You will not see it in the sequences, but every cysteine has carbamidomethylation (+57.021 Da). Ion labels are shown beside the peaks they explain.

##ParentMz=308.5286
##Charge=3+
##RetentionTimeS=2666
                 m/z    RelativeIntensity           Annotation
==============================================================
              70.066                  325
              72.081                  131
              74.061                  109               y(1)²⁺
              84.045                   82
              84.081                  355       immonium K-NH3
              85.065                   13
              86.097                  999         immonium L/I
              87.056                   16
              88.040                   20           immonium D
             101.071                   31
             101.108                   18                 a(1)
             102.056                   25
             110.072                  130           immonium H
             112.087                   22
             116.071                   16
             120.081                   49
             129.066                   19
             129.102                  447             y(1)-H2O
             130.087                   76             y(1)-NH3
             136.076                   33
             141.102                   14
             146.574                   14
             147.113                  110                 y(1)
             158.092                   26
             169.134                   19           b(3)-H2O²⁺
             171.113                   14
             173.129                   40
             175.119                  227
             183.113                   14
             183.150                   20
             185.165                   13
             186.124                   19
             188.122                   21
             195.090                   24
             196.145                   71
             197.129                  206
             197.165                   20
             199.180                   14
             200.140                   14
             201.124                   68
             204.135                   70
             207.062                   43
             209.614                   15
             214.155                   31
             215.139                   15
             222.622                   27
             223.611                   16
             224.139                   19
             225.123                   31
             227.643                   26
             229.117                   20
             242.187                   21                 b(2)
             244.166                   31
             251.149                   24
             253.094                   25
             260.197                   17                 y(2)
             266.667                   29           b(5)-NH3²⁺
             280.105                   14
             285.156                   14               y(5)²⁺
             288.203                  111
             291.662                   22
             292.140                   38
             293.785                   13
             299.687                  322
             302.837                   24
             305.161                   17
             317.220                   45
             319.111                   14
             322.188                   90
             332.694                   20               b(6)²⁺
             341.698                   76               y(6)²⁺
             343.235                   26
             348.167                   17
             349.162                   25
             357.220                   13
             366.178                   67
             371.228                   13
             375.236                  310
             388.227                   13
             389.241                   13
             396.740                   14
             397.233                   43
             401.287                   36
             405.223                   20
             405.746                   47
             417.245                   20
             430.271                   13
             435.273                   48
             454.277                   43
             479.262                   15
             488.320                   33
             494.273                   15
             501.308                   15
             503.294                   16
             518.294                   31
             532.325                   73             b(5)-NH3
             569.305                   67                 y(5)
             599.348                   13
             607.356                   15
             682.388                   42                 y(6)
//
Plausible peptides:
* KLLHGDIK (confidence 0.70)
Precursor neutral mass: 922.564 Da

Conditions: The sample analysed here came from Homo sapiens. Conditions of this sample: material: anti-Flag immunoprecipitate from whole-cell lysate; extract: Flag affinity pull-down, SDS-PAGE gel bands. The digesting enzyme was trypsin. Mass spectrometer: Q Exactive HF. Fragmentation method: HCD.